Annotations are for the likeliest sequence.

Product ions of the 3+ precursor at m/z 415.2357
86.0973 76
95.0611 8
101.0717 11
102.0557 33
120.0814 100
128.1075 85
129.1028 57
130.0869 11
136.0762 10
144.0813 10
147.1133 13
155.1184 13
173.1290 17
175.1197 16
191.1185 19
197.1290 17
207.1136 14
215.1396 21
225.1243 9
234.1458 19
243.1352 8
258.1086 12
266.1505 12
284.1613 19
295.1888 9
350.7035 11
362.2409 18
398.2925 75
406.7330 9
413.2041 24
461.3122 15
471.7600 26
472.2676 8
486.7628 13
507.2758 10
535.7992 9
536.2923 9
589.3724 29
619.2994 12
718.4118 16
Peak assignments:
| m/z | ion |
|---|---|
| 147.11 | y1 |
| 234.15 | y2 |
| 362.24 | y3 |
| 461.31 | y4 |
| 589.37 | y6 |
| 295.19 | y6(2+) |
| 718.41 | y7 |
| 284.16 | b2 |
| 413.20 | b3 |
| 129.10 | y1-H2O |
| 130.09 | y1-NH3 |
| 350.70 | y7-H2O(2+) |
| 535.80 | y10-H2O(2+) |
| 536.29 | y10-NH3(2+) |
| 266.15 | b2-H2O |
| 128.11 | a1 |
| 215.14 | int. EL-CO |
| 225.12 | int. EL-H2O |
| 243.14 | int. EL |
| 258.11 | int. QE |
| 86.10 | Imm-L/I |
| 101.07 | Imm-Q |
| 102.06 | Imm-E |
Peptide: [+42.0106]-LQELEGAVKSK (prob. 0.85); another sequence or form (prob. 0.15)
Calculated monoisotopic mass: 1242.6820 Da | Mass error: +2.7 ppm | Observed mass: 1242.685 Da | Residues the ladder does not order: L1-Q2, G6-A7

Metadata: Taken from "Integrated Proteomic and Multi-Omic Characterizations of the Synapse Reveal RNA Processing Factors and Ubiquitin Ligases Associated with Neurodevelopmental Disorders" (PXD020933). Organisms in this study: Homo sapiens and Mus musculus. Recorded for this sample: material: cortex; genotype: wild type; treatment: immunoprecipitation with anti-CUL3; time: adult; extract: immunoprecipitate. The proteins underwent trypsin digestion. How were the spectra acquired? On Q Exactive, using HCD.